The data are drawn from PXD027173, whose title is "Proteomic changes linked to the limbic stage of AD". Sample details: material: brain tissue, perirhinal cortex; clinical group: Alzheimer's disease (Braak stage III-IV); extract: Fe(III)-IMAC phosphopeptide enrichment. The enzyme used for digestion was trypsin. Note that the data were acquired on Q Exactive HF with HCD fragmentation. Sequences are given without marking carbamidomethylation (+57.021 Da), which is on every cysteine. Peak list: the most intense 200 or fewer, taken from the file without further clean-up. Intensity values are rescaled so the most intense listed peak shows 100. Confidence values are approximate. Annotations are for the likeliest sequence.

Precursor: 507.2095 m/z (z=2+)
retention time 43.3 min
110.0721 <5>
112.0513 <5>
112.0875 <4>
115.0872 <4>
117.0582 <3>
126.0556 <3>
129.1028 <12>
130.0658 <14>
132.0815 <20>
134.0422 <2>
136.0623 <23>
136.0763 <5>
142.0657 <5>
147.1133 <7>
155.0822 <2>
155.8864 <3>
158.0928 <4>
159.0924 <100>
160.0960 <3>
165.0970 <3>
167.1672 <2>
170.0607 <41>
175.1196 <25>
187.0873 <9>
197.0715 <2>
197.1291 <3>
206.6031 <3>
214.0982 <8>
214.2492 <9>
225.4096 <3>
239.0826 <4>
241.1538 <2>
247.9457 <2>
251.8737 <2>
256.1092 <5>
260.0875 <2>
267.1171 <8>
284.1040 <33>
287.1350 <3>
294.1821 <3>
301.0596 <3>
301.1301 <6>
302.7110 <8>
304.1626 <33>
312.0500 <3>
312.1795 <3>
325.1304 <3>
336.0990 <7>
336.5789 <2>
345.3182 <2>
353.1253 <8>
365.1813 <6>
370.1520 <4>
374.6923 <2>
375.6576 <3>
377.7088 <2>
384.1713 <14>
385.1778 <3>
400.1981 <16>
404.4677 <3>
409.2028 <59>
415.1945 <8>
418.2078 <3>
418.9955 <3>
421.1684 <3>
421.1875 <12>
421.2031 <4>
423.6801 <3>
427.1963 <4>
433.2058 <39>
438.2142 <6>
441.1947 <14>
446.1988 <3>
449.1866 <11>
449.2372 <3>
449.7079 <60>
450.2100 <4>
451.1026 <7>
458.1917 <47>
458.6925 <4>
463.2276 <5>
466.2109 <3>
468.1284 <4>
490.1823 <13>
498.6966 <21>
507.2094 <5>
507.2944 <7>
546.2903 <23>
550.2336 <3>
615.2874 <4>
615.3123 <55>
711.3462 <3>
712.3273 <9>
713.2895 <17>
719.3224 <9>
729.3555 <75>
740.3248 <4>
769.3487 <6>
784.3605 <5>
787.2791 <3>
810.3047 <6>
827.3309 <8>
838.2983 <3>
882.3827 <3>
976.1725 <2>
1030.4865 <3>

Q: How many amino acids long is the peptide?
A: Its length is 7 residues.

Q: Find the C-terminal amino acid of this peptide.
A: Arginine, R.

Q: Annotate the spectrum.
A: 112.0875 (imm R-NH3), 158.0928 (y1-NH3), 159.0924 (imm W), 160.0960 (imm W iso1), 175.1196 (y1), 284.1040 (b2-NH3), 287.1350 (y2-NH3), 301.1301 (b2), 304.1626 (y2), 365.1813 (y6-H3PO4^2), 370.1520 (b3-H3PO4), 415.1945 (y3-H2O), 433.2058 (y3), 451.1026 (b3-NH3), 468.1284 (b3), 498.6966 (precursor-NH3^2), 507.2094 (precursor^2), 546.2903 (y4), 615.3123 (y5-H3PO4), 713.2895 (y5), 729.3555 (y6-H3PO4), 810.3047 (y6-NH3), 827.3309 (y6)

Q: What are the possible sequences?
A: WNS(ph)IEER
How sure: 0.99

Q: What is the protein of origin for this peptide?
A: E3 ubiquitin-protein ligase CHIP (STUB1, Q9UNE7), residues 147 to 153.

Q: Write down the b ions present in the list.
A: b2 and b3.

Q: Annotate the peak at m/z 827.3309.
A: That's y6 at m/z 827.3309, in other words the last 6 residues (NSIEER), charge 1+.

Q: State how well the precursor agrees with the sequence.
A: The m/z calculates to 507.2080, so the error is +2.9 ppm.